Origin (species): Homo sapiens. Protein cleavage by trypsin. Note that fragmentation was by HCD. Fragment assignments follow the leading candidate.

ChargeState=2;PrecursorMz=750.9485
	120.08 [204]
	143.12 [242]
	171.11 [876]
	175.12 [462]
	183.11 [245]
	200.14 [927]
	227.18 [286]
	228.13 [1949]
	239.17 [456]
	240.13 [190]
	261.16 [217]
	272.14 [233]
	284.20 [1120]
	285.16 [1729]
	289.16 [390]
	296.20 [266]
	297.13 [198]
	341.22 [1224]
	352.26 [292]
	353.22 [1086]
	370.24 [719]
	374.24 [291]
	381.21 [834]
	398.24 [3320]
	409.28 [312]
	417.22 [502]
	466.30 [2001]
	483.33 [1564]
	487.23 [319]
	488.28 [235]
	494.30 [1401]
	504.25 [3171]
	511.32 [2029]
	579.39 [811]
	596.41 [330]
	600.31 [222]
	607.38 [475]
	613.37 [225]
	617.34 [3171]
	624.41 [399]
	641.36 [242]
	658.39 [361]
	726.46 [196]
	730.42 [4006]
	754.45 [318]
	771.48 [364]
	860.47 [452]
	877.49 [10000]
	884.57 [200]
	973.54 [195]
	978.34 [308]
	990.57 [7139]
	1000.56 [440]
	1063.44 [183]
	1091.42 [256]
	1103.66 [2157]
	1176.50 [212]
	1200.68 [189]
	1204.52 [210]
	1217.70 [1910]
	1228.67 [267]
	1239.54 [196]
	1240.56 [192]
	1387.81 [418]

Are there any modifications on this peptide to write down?
No.

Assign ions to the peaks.
y1 +R = 175.12; y2 +N = 289.16; y3 +Q = 417.22; y4 +S = 504.25; y5 +L = 617.34; y6 +L = 730.42; y7 +F = 877.49; y8 +L = 990.57; y9 +L = 1103.66; y10 +N = 1217.70; y12 +GL = 1387.81; b2 +LG = 171.11; b3 +L = 284.20; b4 +N = 398.24; b5 +L = 511.32; b6 +L = 624.41; b7 +F = 771.48; b8 +L = 884.57; y2-NH3 = 272.14; y4-NH3 = 487.23; y5-NH3 = 600.31; y7-NH3 = 860.47; y8-NH3 = 973.54; y10-NH3 = 1200.68; b4-NH3 = 381.21; b5-NH3 = 494.30; b6-NH3 = 607.38; b7-NH3 = 754.45; a2 = 143.12; a4 = 370.24; a5 = 483.33; a6 = 596.41; LN-CO internal = 200.14; LL internal = 227.18; LN internal = 228.13; LF internal = 261.16; GLN internal = 285.16; LNL internal = 341.22; LLF internal = 374.24; NLLF internal = 488.28; immonium F = 120.08

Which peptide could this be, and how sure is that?
  LGLNLLFLLSQNR 0.99

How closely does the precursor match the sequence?
The calculated m/z equals 750.9485; accordingly, the error equals 0.0 ppm.

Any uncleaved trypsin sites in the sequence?
Count: 0.